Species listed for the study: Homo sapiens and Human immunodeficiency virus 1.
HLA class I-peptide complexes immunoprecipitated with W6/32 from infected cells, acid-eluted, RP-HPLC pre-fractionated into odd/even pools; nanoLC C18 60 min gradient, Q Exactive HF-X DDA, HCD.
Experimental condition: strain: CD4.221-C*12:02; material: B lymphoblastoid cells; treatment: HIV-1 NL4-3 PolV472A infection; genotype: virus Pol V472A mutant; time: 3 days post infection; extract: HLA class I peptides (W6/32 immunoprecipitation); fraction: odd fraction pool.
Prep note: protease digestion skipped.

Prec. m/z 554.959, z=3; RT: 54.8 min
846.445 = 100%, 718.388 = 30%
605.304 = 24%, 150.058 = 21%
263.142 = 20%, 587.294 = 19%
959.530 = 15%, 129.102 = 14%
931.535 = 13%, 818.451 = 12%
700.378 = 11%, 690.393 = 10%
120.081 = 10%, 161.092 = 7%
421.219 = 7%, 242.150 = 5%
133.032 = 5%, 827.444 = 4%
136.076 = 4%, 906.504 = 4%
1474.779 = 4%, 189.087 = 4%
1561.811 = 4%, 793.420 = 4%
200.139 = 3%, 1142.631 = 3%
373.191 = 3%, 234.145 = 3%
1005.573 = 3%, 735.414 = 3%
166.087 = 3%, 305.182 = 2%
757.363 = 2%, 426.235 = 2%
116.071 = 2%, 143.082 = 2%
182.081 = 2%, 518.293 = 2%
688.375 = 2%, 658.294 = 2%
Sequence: TSNFAHVIFQNVAKS (90%)
Mods: none
Monoisotopic mass: 1661.8526 Da
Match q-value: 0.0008
Species: Homo sapiens
Peaks accounted for: y2 234.145, y3 305.182, y5 518.293, y7 793.420, y8 906.504, y9 1005.573, y10 1142.631, y13 1474.779, y14 1561.811, b2 189.087, b6 658.294, b7 757.363, a2 161.092, imm(F) 120.081